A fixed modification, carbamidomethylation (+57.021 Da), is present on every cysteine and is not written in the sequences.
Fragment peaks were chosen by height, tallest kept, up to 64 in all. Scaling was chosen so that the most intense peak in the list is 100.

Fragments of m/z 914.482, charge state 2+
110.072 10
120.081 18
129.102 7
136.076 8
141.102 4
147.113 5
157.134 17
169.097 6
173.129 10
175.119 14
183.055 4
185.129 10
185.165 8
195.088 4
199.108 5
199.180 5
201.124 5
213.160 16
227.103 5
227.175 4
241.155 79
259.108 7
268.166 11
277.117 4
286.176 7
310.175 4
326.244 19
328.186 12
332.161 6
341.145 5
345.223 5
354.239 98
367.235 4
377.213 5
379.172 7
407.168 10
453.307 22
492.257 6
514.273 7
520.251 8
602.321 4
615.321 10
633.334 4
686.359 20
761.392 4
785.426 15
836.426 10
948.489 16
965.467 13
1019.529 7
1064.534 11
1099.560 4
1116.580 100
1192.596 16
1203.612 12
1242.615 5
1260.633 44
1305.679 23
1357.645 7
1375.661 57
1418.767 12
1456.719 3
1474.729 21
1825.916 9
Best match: [Formyl]-LVLVDGSPAYVATHTTR
P(correct): 0.90
Calculated mass: 1826.9527 Da
Explained intensity: 68%
Backbone bonds with an ion: 14 of 16
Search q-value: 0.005
Neutral mass: 1826.949 Da
Marked peaks: 110.072 is Imm-H | 136.076 is Imm-Y | 141.102 is internal-PA-CO | 169.097 is internal-PA | 175.119 is y1 | 213.160 is a2 | 241.155 is b2 | 326.244 is a3 | 328.186 is internal-LVD | 332.161 is internal-PAY | 354.239 is b3 | 377.213 is y3 | 453.307 is b4 | 514.273 is y4 | 615.321 is y5 | 686.359 is y6 | 785.426 is y7 | 948.489 is y8 | 1019.529 is y9 | 1099.560 is y10-NH3 | 1116.580 is y10 | 1203.612 is y11 | 1242.615 is y12-H2O | 1260.633 is y12 | 1357.645 is y13-H2O | 1375.661 is y13 | 1456.719 is y14-H2O | 1474.729 is y14

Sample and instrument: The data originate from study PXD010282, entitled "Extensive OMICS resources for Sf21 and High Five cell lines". Species in the dataset: Spodoptera frugiperda and Trichoplusia ni. Sample conditions: strain: Sf21; material: cells; extract: tryptic peptides, high pH reversed-phase prefractionated; method: MaxQuant Andromeda peak list, HCD FTMS. Proteolysis: trypsin. Peaks come from MaxQuant's processed lists, in which most multiply charged fragments are given as 1+.